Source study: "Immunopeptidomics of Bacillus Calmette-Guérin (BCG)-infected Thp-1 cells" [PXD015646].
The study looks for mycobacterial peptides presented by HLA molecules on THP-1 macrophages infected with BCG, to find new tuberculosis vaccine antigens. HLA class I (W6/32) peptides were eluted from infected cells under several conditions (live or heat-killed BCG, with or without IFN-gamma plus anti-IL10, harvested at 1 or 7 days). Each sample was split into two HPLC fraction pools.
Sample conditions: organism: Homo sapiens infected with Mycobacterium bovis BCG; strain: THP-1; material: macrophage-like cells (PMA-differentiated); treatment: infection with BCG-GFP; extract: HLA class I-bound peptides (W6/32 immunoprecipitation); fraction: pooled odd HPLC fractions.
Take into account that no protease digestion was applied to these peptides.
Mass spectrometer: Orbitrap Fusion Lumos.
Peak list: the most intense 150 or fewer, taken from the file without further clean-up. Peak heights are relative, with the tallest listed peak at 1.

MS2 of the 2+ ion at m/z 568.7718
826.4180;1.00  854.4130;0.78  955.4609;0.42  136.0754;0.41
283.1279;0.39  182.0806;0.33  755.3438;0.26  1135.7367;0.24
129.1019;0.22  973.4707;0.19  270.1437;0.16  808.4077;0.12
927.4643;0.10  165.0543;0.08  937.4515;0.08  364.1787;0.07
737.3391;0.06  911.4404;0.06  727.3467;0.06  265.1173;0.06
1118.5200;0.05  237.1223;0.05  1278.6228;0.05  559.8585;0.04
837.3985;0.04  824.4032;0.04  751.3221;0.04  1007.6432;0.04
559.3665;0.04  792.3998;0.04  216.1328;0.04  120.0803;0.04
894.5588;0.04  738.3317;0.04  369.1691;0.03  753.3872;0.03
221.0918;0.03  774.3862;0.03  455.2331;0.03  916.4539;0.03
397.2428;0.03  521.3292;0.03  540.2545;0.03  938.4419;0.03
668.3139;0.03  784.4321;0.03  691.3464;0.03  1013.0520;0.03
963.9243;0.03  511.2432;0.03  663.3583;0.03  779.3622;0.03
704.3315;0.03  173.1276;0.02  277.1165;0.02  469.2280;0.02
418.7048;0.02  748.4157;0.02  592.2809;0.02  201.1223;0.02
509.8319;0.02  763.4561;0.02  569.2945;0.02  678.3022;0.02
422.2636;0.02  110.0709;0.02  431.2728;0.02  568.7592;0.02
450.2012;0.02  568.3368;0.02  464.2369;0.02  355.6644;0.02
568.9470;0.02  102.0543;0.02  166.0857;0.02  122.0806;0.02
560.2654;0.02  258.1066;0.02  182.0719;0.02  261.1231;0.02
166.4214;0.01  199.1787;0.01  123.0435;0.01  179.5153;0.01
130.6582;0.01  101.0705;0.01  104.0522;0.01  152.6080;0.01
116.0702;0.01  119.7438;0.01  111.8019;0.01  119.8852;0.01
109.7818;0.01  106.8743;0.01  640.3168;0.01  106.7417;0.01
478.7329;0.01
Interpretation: YGYRQSVTY
Confidence in the match: almost certain, 99%
Not ruled out: none in contention
Chemical formula: C52H73N13O16; Precursor mass error: -0.7 ppm; Explained intensity: 64%; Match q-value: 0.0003; Source protein: Complement decay-accelerating factor (CD55, P08174); Precursor neutral mass: 1135.529 Da; Residues the ladder does not order: none
Fragment matches:
- 182.08: y1
- 283.13: y2
- 469.23: y4
- 753.39: y6
- 916.45: y7
- 973.47: y8
- 221.09: b2
- 540.25: b4
- 668.31: b5
- 755.34: b6
- 854.41: b7
- 955.46: b8
- 265.12: y2-H2O
- 737.34: b6-H2O
- 369.17: b6-H2O++
- 418.70: b7-H2O++
- 937.45: b8-H2O
- 938.44: b8-NH3
- 640.32: a5
- 727.35: a6
- 826.42: a7
- 927.46: a8
- 173.13: internal VT-CO
- 201.12: internal VT
- 101.07: imm(Q)
- 136.08: imm(Y)